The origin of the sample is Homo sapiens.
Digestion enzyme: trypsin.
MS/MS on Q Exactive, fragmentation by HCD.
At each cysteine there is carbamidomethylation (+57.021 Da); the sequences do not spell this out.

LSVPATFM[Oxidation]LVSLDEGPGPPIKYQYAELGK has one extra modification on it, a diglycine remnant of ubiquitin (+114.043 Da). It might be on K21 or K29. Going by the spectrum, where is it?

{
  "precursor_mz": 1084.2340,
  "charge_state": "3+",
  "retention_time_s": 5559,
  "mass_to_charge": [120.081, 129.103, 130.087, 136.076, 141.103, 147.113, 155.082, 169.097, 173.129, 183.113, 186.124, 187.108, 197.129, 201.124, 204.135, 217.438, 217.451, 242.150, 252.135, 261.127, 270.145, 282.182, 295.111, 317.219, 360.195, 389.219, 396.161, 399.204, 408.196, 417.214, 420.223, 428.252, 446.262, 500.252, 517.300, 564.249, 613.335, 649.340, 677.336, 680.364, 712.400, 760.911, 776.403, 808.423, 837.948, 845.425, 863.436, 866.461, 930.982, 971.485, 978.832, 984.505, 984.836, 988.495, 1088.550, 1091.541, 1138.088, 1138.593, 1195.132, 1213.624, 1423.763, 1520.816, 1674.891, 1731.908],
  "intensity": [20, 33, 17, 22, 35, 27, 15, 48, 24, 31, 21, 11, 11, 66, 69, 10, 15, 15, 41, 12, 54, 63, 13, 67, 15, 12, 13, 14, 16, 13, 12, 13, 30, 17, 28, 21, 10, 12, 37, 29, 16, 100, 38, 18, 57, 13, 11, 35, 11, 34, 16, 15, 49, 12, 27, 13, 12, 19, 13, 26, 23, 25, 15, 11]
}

It sits on K21: LSVPATFM[Oxidation]LVSLDEGPGPPIK[GG]YQYAELGK. Ion evidence (y2 at 204.135, y3 at 317.219 and y8 at 971.485) fits K21, not K29.

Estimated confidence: 99%
Interpreted peaks: 760.911 y12++, 204.135 y2, 317.219 y3, 201.124 b2, 282.182 b3-H2O, 837.948 y14++, 270.145 internal PAT, 984.836 y26+++ iso1, 169.097 internal PA, 252.135 internal PGP, 677.336 internal PATFM[Oxidation]L, 866.461 y15++, 141.103 internal PA-CO, 971.485 y8, 129.103 y1-H2O, 183.113 b2-H2O, 446.262 y4, 680.364 y6, 517.300 y5, 1088.550 y19++, 147.113 y1, 1213.624 y9, 1520.816 y12, 173.129 a2, 1423.763 y11, 136.076 immonium Y, 186.124 y2-H2O, 564.249 internal PATFM[Oxidation], 120.081 immonium F, 1138.593 y20++ iso1, 808.423 y7, 130.087 y1-NH3, 408.196 internal FM[Oxidation]L, 1674.891 y14, 360.195 internal M[Oxidation]LV, 984.505 y26+++, 155.082 internal GP, 417.214 internal PATF, 428.252 y4-H2O, 295.111 internal FM[Oxidation], 396.161 internal TFM[Oxidation], 845.425 b8-H2O, 261.127 internal M[Oxidation]L, 988.495 y17++, 1138.088 y20++, 1731.908 y15, 930.982 y16++, 187.108 y2-NH3, 863.436 b8, 197.129 internal VP